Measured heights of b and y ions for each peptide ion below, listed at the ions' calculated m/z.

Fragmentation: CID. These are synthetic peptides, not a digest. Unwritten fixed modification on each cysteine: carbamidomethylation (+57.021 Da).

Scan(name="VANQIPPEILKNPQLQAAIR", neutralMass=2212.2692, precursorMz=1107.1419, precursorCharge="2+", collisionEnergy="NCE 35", mz=[359.240,413.214,430.277,526.298,558.336,602.358,623.351,671.420,720.404,747.444,771.936,795.970,799.478,828.478,844.496,849.446,892.507,896.531,901.038,962.531,963.544,965.068,1010.574,1022.089,1057.608,1075.615,1138.669,1203.710,1251.753,1317.753,1364.837,1414.805,1493.880,1590.933,1655.948,1687.985,1801.069,1926.081,1929.128], intensity=[1,4,1,4,2,1,1,1,1,1,1,3,1,1,100,2,1,25,5,5,1,4,18,5,2,15,8,1,11,6,7,1,1,7,1,70,1,1,1], assignment=["y(3)","b(4)","y(4)","b(5)","y(5)","b(11) 2+","b(6)","y(6)","b(7)","y(13) 2+","b(14) 2+","y(14) 2+","y(7)","b(15) 2+","y(15) 2+","b(8)","b(16) 2+","y(8)","y(16) 2+","b(9)","b(18) 2+","y(17) 2+","y(9)","y(18) 2+","y(19) 2+","b(10)","y(10)","b(11)","y(11)","b(12)","y(12)","b(13)","y(13)","y(14)","b(15)","y(15)","y(16)","b(18)","y(17)"])

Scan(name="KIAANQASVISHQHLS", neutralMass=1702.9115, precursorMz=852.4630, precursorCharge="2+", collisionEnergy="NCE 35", mz=[242.186,313.223,356.193,384.261,442.253,460.751,484.251,498.303,504.267,542.311,621.310,626.362,660.836,674.870,696.355,697.399,708.342,731.873,743.400,784.431,788.416,799.942,821.426,883.500,920.495,996.584,1007.527,1078.564,1083.616,1206.623,1220.675,1320.666,1348.733,1391.703,1462.740,1485.792,1575.824], intensity=[1,1,5,1,1,1,2,2,1,1,5,3,1,3,2,5,15,11,28,3,22,100,16,7,4,13,8,7,6,1,5,4,11,3,3,1,1], assignment=["b(2)","b(3)","y(3)","b(4)","b(9) 2+","y(8) 2+","y(4)","b(5)","y(9) 2+","b(11) 2+","y(5)","b(6)","y(12) 2+","b(13) 2+","y(13) 2+","b(7)","y(6)","y(14) 2+","b(14) 2+","b(8)","y(15) 2+","b(15) 2+","y(7)","b(9)","y(8)","b(10)","y(9)","y(10)","b(11)","y(11)","b(12)","y(12)","b(13)","y(13)","y(14)","b(14)","y(15)"])

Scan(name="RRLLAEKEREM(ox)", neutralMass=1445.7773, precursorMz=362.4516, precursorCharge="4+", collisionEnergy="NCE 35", mz=[142.769,157.108,166.053,213.650,247.157,270.192,279.797,289.856,290.623,295.096,303.476,305.711,313.210,332.870,341.171,354.671,370.232,378.866,384.904,426.294,427.918,430.899,434.280,451.197,454.711,511.253,539.378,567.795,580.240,610.415,641.373,708.334,837.377], intensity=[1,2,3,1,1,2,1,1,1,1,1,8,1,8,4,4,17,6,8,2,31,1,100,8,4,1,1,1,7,1,1,1,1], assignment=["b(3) 3+","b(2) 2+","y(1)","b(3) 2+","b(6) 3+","b(4) 2+","y(6) 3+","b(7) 3+","y(4) 2+","y(2)","y(7) 3+","b(5) 2+","b(2)","b(8) 3+","y(8) 3+","y(5) 2+","b(6) 2+","y(9) 3+","b(9) 3+","b(3)","b(10) 3+","y(10) 3+","b(7) 2+","y(3)","y(7) 2+","y(8) 2+","b(4)","y(9) 2+","y(4)","b(5)","b(10) 2+","y(5)","y(6)"])

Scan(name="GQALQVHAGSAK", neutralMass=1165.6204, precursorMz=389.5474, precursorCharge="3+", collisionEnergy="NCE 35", mz=[147.113,153.095,186.087,218.150,257.124,285.653,305.182,335.188,362.203,370.208,431.730,433.241,455.759,475.246,491.277,498.267,555.307,570.299,597.336,669.368,797.426], intensity=[1,1,24,1,9,1,1,5,1,3,1,1,45,1,100,1,1,1,1,1,1], assignment=["y(1)","y(3) 2+","b(2)","y(2)","b(3)","y(6) 2+","y(3)","y(7) 2+","y(4)","b(4)","b(9) 2+","y(5)","y(9) 2+","b(10) 2+","y(10) 2+","b(5)","y(11) 2+","y(6)","b(6)","y(7)","y(8)"])

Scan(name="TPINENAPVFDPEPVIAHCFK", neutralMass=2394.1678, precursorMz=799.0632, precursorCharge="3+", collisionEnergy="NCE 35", mz=[294.181,296.139,312.192,388.200,426.235,437.734,454.212,486.260,555.277,591.271,599.308,656.821,662.308,669.320,740.357,775.392,779.890,828.416,837.410,863.935,874.460,920.956,936.479,971.489,971.513,985.477,1042.499,1051.504,1083.547,1099.041,1100.556,1125.038,1147.567,1197.609,1198.574,1312.635,1424.669,1459.704,1521.722,1620.790,1655.825,1804.912], intensity=[2,1,2,1,2,1,8,37,4,10,100,8,12,3,28,15,1,37,1,10,3,9,15,50,50,5,19,5,6,8,6,1,1,19,58,2,10,1,1,1,1,1], assignment=["y(2)","y(4) 2+","b(3)","y(6) 2+","b(4)","y(7) 2+","y(3)","y(8) 2+","b(5)","y(4)","y(10) 2+","y(11) 2+","y(5)","b(6)","b(7)","y(6)","y(13) 2+","y(14) 2+","b(8)","y(15) 2+","y(7)","y(16) 2+","b(9)","b(18) 2+","y(8)","y(17) 2+","y(18) 2+","b(19) 2+","b(10)","y(19) 2+","y(9)","b(20) 2+","y(20) 2+","y(10)","b(11)","y(11)","b(13)","y(12)","b(14)","b(15)","y(14)","b(17)"])

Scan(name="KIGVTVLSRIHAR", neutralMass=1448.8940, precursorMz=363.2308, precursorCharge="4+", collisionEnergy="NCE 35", mz=[150.108,166.105,175.119,192.111,218.138,242.186,246.156,247.149,248.653,250.166,284.844,299.208,299.700,317.866,326.704,351.549,356.242,370.220,383.215,384.572,398.276,402.256,403.579,426.762,441.274,476.296,496.299,499.324,526.820,534.350,576.354,598.392,604.865,638.398,652.400,661.407,711.476,739.432,852.516], intensity=[1,1,4,1,1,1,1,1,1,1,20,1,1,11,2,7,2,26,1,1,7,1,3,100,7,13,1,11,4,1,1,7,1,1,1,1,1,1,1], assignment=["b(3) 2+","y(4) 3+","y(1)","y(3) 2+","y(5) 3+","b(2)","y(2)","y(6) 3+","y(4) 2+","b(5) 2+","y(7) 3+","b(3)","b(6) 2+","y(8) 3+","y(5) 2+","y(9) 3+","b(7) 2+","y(6) 2+","y(3)","y(10) 3+","b(4)","b(11) 3+","y(11) 3+","y(7) 2+","y(12) 3+","y(8) 2+","y(4)","b(5)","y(9) 2+","b(10) 2+","y(10) 2+","b(6)","y(11) 2+","b(12) 2+","y(5)","y(12) 2+","b(7)","y(6)","y(7)"])

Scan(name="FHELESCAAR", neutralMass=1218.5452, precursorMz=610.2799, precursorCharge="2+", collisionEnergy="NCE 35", mz=[175.119,246.156,282.632,285.135,317.193,372.172,414.177,468.216,477.224,487.705,527.261,536.746,564.256,656.304,693.298,743.336,806.383,903.367,935.425,974.404,1045.441,1072.484], intensity=[1,1,1,56,2,1,31,1,5,1,10,44,21,13,24,2,46,1,100,1,3,1], assignment=["y(1)","y(2)","y(5) 2+","b(2)","y(3)","b(6) 2+","b(3)","y(8) 2+","y(4)","b(8) 2+","b(4)","y(9) 2+","y(5)","b(5)","y(6)","b(6)","y(7)","b(7)","y(8)","b(8)","b(9)","y(9)"])

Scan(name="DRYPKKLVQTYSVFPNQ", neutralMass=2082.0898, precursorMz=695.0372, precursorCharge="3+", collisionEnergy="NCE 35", mz=[218.103,261.119,272.135,358.172,435.199,451.266,500.801,505.241,532.251,604.309,615.354,660.346,696.885,712.383,740.401,776.430,788.441,789.936,824.956,863.470,901.525,906.488,911.996,955.452,969.018,984.539,1000.594,1083.510,1128.652,1182.579], intensity=[1,1,1,15,1,1,1,5,1,2,1,1,1,1,1,1,1,14,1,100,1,1,7,1,26,1,1,1,1,1], assignment=["b(3) 2+","y(2)","b(2)","y(3)","b(3)","b(7) 2+","b(8) 2+","y(4)","b(4)","y(5)","b(10) 2+","b(5)","b(11) 2+","y(12) 2+","b(12) 2+","y(13) 2+","b(6)","b(13) 2+","y(14) 2+","b(14) 2+","b(7)","y(15) 2+","b(15) 2+","y(8)","b(16) 2+","y(16) 2+","b(8)","y(9)","b(9)","y(10)"])

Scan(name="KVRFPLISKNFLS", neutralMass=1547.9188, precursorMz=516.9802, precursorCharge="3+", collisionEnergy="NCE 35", mz=[219.134,228.171,266.174,304.674,314.700,366.202,371.242,384.272,404.732,427.784,461.274,471.300,480.245,531.340,535.348,583.334,592.369,608.340,628.393,661.385,665.903,695.372,710.919,722.445,741.477,808.456,854.561,921.540,941.593,1018.593,1069.688,1165.662,1183.731], intensity=[2,1,1,1,2,1,42,2,9,44,29,16,2,2,7,11,12,6,1,5,26,46,39,100,8,23,4,1,1,1,1,1,1], assignment=["y(2)","b(2)","b(4) 2+","y(5) 2+","b(5) 2+","y(3)","b(6) 2+","b(3)","y(7) 2+","b(7) 2+","y(8) 2+","b(8) 2+","y(4)","b(4)","b(9) 2+","y(10) 2+","b(10) 2+","y(5)","b(5)","y(11) 2+","b(11) 2+","y(6)","y(12) 2+","b(12) 2+","b(6)","y(7)","b(7)","y(8)","b(8)","y(9)","b(9)","y(10)","b(10)"])

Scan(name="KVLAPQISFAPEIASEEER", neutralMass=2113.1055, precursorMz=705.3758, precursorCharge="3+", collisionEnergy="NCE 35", mz=[228.171,304.162,319.205,325.143,341.255,375.747,412.292,417.204,419.263,433.204,481.725,492.797,509.345,528.316,530.251,562.247,565.770,576.842,637.403,639.304,641.364,649.279,682.820,697.906,720.316,733.424,739.362,750.487,776.940,833.400,837.519,841.462,851.918,887.436,905.983,943.978,962.443,970.504,984.588,993.513,1055.625,1059.495,1130.532,1152.678,1277.601,1281.720,1364.633,1394.804,1477.717,1810.958], intensity=[1,3,1,1,3,2,34,2,3,9,1,9,2,16,100,13,16,2,4,5,12,43,8,4,32,38,2,6,16,15,4,11,15,5,11,4,5,12,15,17,40,60,7,1,2,2,1,1,1,1], assignment=["b(2)","y(2)","b(6) 2+","y(5) 2+","b(3)","b(7) 2+","b(4)","y(7) 2+","b(8) 2+","y(3)","y(8) 2+","b(9) 2+","b(5)","b(10) 2+","y(9) 2+","y(4)","y(10) 2+","b(11) 2+","b(6)","y(11) 2+","b(12) 2+","y(5)","y(12) 2+","b(13) 2+","y(6)","b(14) 2+","y(13) 2+","b(7)","b(15) 2+","y(7)","b(8)","b(16) 2+","y(15) 2+","y(16) 2+","b(17) 2+","y(17) 2+","y(8)","b(18) 2+","b(9)","y(18) 2+","b(10)","y(9)","y(10)","b(11)","y(11)","b(12)","y(12)","b(13)","y(13)","b(17)"])

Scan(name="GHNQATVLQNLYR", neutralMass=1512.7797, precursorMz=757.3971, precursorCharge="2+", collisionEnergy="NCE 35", mz=[309.131,338.182,411.217,437.189,451.266,453.264,475.246,508.226,532.268,539.306,565.309,603.336,609.274,660.357,670.341,693.368,708.342,728.886,806.452,821.426,905.520,949.485,1006.568,1063.528,1077.605,1176.612,1205.664,1319.707,1339.675], intensity=[9,14,1,20,8,1,1,30,1,1,36,1,17,5,1,55,43,12,100,29,48,22,99,8,68,17,44,86,12], assignment=["b(3)","y(2)","b(8) 2+","b(4)","y(3)","y(7) 2+","b(9) 2+","b(5)","b(10) 2+","y(9) 2+","y(4)","y(10) 2+","b(6)","y(11) 2+","b(12) 2+","y(5)","b(7)","y(12) 2+","y(6)","b(8)","y(7)","b(9)","y(8)","b(10)","y(9)","b(11)","y(10)","y(11)","b(12)"])

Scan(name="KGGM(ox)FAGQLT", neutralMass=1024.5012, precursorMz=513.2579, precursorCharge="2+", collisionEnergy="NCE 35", mz=[186.124,233.150,243.145,269.128,304.647,333.157,361.208,390.181,397.187,418.230,489.267,537.249,608.286,636.335,665.308,783.371,793.366,840.392,897.413,906.450], intensity=[2,24,1,1,1,1,3,12,14,9,7,11,25,6,10,7,100,1,3,53], assignment=["b(2)","y(2)","b(3)","b(5) 2+","b(6) 2+","b(7) 2+","y(3)","b(4)","b(8) 2+","y(4)","y(5)","b(5)","b(6)","y(6)","b(7)","y(7)","b(8)","y(8)","y(9)","b(9)"])

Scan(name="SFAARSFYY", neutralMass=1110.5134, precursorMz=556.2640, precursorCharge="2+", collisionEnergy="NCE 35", mz=[182.081,235.108,306.145,345.145,368.177,377.182,384.195,439.214,465.727,492.213,512.748,533.283,579.245,620.315,735.346,767.383,806.383,877.420,930.447,1024.489], intensity=[26,21,11,46,1,3,1,7,40,4,2,25,5,5,10,50,18,65,100,1], assignment=["y(1)","b(2)","b(3)","y(2)","y(5) 2+","b(4)","b(7) 2+","y(7) 2+","b(8) 2+","y(3)","y(8) 2+","b(5)","y(4)","b(6)","y(5)","b(7)","y(6)","y(7)","b(8)","y(8)"])